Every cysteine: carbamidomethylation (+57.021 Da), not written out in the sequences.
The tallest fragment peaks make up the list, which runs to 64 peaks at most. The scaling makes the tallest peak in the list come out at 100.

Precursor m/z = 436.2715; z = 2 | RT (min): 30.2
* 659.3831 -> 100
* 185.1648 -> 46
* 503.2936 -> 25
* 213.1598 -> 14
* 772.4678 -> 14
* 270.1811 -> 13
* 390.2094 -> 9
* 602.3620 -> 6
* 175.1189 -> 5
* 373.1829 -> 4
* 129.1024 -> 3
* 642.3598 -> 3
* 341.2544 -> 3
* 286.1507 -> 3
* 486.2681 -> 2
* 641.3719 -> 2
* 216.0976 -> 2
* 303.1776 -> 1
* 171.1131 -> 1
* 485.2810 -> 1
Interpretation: VLGVLSQR
Reliability: 99%
PTMs: none | Formula: C38H70N12O11 | Bonds covered: 7 of 7 | Precursor neutral mass: 870.528 Da
What each peak is: y1 (175.1189), y2 (303.1776), y3 (390.2094), y4 (503.2936), y5 (602.3620), y6 (659.3831), y7 (772.4678), b2 (213.1598), b3 (270.1811), y2-17 (286.1507), y3-17 (373.1829), y4-18 (485.2810), y4-17 (486.2681), y6-18 (641.3719), y6-17 (642.3598), a2 (185.1648), LG internal (171.1131), SQ internal (216.0976)

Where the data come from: Recorded for this sample: run type: standard. Tandem mass spectra were obtained by HCD. Material: synthetic peptides.